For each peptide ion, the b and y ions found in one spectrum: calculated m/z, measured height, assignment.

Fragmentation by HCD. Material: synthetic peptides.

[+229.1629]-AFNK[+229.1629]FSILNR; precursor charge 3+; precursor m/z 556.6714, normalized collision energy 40
175.119: 78.0% y1
289.162: 8.0% y2
301.207: 31.0% b1
402.246: 10.0% y3
448.276: 14.0% b2
460.292: 50.0% b4(2+)
515.330: 9.0% y4
533.826: 29.0% b5(2+)
553.848: 5.0% y7(2+)
562.319: 14.0% b3
577.342: 100.0% b6(2+)
602.362: 21.0% y5
610.869: 14.0% y8(2+)
633.884: 38.0% b7(2+)
684.404: 21.0% y9(2+)
690.426: 14.0% b8(2+)
747.448: 31.0% b9(2+)
749.430: 25.0% y6
1153.677: 2.0% b6
1220.731: 2.0% y8
1367.800: 1.0% y9

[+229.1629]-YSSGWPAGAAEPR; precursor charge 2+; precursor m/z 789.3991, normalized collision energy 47
175.119: 53.0% y1
272.172: 100.0% y2
393.234: 23.0% b1
401.214: 1.0% y3
472.251: 2.0% y4
480.266: 16.0% b2
543.289: 2.0% y5
567.298: 17.0% b3
600.310: 4.0% y6
624.319: 42.0% b4
671.347: 2.0% y7
768.400: 9.0% y8
810.398: 26.0% b5
907.451: 1.0% b6
954.479: 1.0% y9
978.488: 2.0% b7
1011.501: 2.0% y10
1035.510: 3.0% b8
1098.533: 1.0% y11
1106.547: 1.0% b9
1185.565: 2.0% y12

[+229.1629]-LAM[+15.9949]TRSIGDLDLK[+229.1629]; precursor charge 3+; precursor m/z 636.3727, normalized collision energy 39
343.254: 27.6% b1
376.276: 42.5% y1
409.741: 4.6% b5(2+)
414.291: 16.1% b2
453.257: 2.3% b6(2+)
489.360: 100.0% y2
561.327: 6.9% b3
595.824: 24.1% b9(2+)
604.387: 36.8% y3
623.372: 66.7% y9(2+)
652.366: 2.3% b10(2+)
662.374: 2.3% b4
673.896: 12.6% y10(2+)
709.879: 10.3% b11(2+)
717.471: 58.6% y4
782.932: 2.3% y12(2+)
832.498: 5.7% y5
889.519: 19.5% y6
1002.603: 3.4% y7
1089.635: 6.9% y8
1531.835: 2.3% b12

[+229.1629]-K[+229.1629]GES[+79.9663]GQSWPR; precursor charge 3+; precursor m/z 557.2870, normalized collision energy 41
175.119: 100.0% y1
272.172: 53.0% y2
294.218: 10.0% b1(2+)
322.728: 9.0% b2(2+)
387.250: 39.0% b3(2+)
458.251: 15.0% y3
470.749: 3.0% b4(2+)
545.283: 15.0% y4
563.289: 5.0% b6(2+)
673.342: 4.0% y5
730.363: 21.0% y6

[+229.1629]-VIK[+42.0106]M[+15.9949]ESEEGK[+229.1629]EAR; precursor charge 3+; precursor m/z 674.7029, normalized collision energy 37
175.119: 49.0% y1
246.156: 100.0% y2
306.718: 17.0% b3(2+)
329.239: 83.0% b1
366.732: 2.0% y4(2+)
375.199: 6.0% y3
380.235: 4.0% b4(2+)
395.243: 50.0% y5(2+)
442.323: 49.0% b2
459.764: 38.0% y6(2+)
524.285: 11.0% y7(2+)
567.801: 65.0% y8(2+)
612.428: 54.0% b3
632.323: 17.0% y9(2+)
645.826: 3.0% b9(2+)
789.478: 9.0% y5
790.893: 4.0% y11(2+)
847.435: 6.0% y12(2+)
888.506: 5.0% b5
888.976: 5.0% b11(2+)
918.521: 6.0% y6
924.495: 6.0% b12(2+)
1047.563: 3.0% y7
1134.595: 6.0% y8
1263.638: 4.0% y9

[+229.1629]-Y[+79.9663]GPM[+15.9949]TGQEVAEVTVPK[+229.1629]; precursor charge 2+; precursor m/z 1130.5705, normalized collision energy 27
376.276: 6.0% y1
473.200: 6.0% b1
473.328: 100.0% y2
530.221: 3.0% b2
572.397: 9.0% y3
673.445: 12.0% y4
772.513: 7.0% y5
901.556: 3.0% y6
972.593: 6.0% y7
1060.437: 3.0% b7
1071.661: 3.0% y8
1189.480: 3.0% b8
1288.548: 5.0% b9
1359.585: 4.0% b10
1385.784: 3.0% y11
1488.628: 3.0% b11
1587.696: 6.0% b12
1787.812: 16.0% b14